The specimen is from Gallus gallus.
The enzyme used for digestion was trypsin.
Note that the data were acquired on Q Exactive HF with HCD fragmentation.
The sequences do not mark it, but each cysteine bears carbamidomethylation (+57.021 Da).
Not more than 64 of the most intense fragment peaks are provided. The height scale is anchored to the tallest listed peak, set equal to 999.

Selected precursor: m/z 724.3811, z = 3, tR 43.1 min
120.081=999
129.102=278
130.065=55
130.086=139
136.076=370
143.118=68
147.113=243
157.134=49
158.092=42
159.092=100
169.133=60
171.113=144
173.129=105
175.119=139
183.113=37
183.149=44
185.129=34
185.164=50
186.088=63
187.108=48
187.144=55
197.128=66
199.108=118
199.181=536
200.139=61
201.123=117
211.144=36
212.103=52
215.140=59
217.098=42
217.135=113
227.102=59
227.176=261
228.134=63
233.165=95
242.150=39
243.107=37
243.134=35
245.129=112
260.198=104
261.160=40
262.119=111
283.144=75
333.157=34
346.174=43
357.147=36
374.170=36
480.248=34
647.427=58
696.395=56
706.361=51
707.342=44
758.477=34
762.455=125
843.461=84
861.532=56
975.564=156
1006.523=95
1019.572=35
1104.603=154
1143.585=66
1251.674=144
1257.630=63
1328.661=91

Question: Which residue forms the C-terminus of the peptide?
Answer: It is lysine (K).

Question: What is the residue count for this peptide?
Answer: A total of 19 residues.

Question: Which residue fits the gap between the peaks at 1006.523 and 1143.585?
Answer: The observed gap, 137.062, agrees with the residue mass of histidine (H), 137.059.

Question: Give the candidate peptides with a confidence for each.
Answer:
* LLFNAGNIANHYFTTSFLK [high]

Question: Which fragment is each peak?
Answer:
120.08: imm. F
129.10: y1-H2O
130.09: y1-NH3
136.08: imm. Y
147.11: y1
157.13: internal IA-CO
158.09: internal NA-CO
185.13: internal IA
186.09: internal NA
199.18: a2
200.14: internal NI-CO
227.18: b2
228.13: internal NI
233.17: internal LF-CO
243.11: internal NAG
260.20: y2
261.16: internal LF
262.12: internal FN
333.16: internal FNA
696.40: y6
1006.52: y8
1143.59: y9
1257.63: y10

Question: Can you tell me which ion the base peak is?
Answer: The peak at m/z 120.081 is assigned to imm. F, which represents the immonium ion of phenylalanine.

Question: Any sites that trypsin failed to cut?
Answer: The peptide contains none.

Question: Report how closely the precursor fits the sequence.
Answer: Theoretical m/z = 724.3810, thus error = +0.2 ppm.